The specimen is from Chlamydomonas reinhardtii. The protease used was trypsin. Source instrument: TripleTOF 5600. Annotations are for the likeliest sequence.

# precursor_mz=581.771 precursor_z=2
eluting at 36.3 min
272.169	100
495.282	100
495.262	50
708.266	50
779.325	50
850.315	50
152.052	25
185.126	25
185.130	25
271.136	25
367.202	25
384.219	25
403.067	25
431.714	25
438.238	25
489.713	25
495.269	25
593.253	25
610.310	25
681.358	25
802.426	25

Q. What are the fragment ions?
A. y2 +PR at 272.169 | y5 +GPS(+79.97) at 593.253 | y6 +D at 708.266 | y9++ +QAA at 489.713 | b2 +LA at 185.130 | b4 +QA at 384.219 | y5-H3PO4 at 495.269 | b4-NH3 at 367.202 | b5-NH3 at 438.238

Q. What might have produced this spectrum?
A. LAQAADGPS(+79.97)PR
Reliability: confident, 99%

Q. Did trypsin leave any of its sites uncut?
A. None present.

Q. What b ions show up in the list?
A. b2 and b4.

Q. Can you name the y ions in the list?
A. y2, y5, y6 and y9.